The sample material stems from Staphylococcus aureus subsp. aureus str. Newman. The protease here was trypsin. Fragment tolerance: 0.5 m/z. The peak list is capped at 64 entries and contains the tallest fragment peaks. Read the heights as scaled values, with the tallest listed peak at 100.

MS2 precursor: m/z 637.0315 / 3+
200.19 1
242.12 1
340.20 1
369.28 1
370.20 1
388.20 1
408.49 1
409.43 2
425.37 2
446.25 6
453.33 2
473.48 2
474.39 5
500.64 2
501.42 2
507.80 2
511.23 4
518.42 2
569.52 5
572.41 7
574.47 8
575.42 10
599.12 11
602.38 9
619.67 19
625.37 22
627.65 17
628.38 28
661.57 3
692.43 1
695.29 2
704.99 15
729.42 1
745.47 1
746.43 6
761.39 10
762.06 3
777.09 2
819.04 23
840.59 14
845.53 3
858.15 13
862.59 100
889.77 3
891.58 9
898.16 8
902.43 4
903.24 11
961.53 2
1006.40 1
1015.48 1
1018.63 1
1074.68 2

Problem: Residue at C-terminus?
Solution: K, lysine.

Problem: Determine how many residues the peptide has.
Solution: Length: 18 residues.

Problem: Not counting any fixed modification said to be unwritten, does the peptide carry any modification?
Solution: Yes. Mods: a heavy SILAC label on K9, a heavy SILAC label on K10 and a heavy SILAC label on K18.

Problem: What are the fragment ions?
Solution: 695.29 [y6]; 891.58 [y8]; 446.25 [y8++]; 661.57 [y12++]; 704.99 [y13++]; 761.39 [y14++]; 819.04 [y15++]; 862.59 [y16++]; 575.42 [y16+++]; 898.16 [y17++]; 746.43 [b8]; 599.12 [b12-H2O++ or y17+++]; 602.38 [y11-NH3++ or y11-H2O++]

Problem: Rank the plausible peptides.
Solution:
#1 NASDISTGK[+8.0142]K[+8.0142]PVEQLGIK[+8.0142] | confident

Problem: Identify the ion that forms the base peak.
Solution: Peak m/z 862.59 -> y16++: the last 16 residues (SDISTGKKPVEQLGIK), charge 2+.